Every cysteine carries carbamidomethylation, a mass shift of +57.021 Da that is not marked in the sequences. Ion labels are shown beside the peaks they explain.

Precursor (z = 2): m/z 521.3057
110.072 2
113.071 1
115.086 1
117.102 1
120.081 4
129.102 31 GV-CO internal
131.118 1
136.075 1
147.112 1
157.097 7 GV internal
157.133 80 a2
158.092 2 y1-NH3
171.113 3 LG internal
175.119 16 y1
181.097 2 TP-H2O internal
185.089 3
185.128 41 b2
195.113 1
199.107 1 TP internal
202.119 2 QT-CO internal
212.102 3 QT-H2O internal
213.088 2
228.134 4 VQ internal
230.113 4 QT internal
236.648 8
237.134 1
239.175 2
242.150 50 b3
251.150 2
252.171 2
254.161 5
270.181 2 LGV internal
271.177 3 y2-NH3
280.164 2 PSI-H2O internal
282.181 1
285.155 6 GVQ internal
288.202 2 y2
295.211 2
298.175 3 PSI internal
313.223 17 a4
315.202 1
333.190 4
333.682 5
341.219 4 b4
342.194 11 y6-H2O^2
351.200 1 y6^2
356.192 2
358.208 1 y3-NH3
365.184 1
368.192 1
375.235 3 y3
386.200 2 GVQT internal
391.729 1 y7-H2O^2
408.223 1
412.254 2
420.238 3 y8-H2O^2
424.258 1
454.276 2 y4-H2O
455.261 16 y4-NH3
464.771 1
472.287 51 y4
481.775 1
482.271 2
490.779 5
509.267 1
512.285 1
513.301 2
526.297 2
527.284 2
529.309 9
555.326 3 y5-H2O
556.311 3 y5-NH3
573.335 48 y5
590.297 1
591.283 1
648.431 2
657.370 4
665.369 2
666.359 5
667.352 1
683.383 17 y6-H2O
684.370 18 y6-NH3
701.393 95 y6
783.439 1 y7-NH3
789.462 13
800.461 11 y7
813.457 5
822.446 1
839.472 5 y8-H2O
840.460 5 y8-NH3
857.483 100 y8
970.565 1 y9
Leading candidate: ALGVQTPSIR - 99%
Modified residues: none
Calculated monoisotopic mass: 1040.5978 Da
Mass error: -1.0 ppm
Explained intensity: 85%

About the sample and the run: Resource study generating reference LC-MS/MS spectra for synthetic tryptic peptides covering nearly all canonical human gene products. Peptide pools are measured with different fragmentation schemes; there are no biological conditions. Recorded for this sample: run type: standard. Tandem mass spectra were obtained by HCD. Origin: chemical peptide synthesis.